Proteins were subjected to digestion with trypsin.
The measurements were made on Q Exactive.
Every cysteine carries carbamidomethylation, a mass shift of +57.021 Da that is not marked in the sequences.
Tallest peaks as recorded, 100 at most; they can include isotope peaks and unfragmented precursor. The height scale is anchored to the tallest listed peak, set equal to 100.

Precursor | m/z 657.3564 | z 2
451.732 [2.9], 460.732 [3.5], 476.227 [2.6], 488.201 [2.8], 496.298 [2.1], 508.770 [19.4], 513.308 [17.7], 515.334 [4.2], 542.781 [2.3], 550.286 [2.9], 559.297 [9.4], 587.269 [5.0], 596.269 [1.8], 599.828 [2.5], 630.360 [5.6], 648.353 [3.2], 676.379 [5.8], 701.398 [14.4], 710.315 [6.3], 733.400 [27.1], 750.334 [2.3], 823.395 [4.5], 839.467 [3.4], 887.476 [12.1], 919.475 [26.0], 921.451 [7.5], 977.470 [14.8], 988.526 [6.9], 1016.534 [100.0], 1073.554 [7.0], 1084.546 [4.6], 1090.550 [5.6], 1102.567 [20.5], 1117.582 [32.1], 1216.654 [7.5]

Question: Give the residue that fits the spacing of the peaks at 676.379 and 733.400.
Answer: A difference of 57.021 is observed; it matches glycine (G), residue mass 57.021.

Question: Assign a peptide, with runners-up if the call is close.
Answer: PVTPWGYPALGR (99%)

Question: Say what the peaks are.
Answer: y8-NH3^2+ at 451.732 | y9^2+ at 508.770 | y10-H2O^2+ at 550.286 | y10^2+ at 559.297 | y11-H2O^2+ at 599.828 | precursor-H2O^2+ at 648.353 | y6 at 676.379 | y7 at 733.400 | y8 at 919.475 | y9 at 1016.534 | y10 at 1117.582 | y11 at 1216.654

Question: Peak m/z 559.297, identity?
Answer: The ion y10^2+ accounts for m/z 559.297: the last 10 residues (TPWGYPALGR), charge 2+.

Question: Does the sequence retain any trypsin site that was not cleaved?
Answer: Zero.

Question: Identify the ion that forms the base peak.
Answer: The peak at m/z 1016.534 is the ion y9, which here means the last 9 residues (PWGYPALGR), charge 1+.

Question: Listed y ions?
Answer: y6, y7, y8, y9, y10 and y11.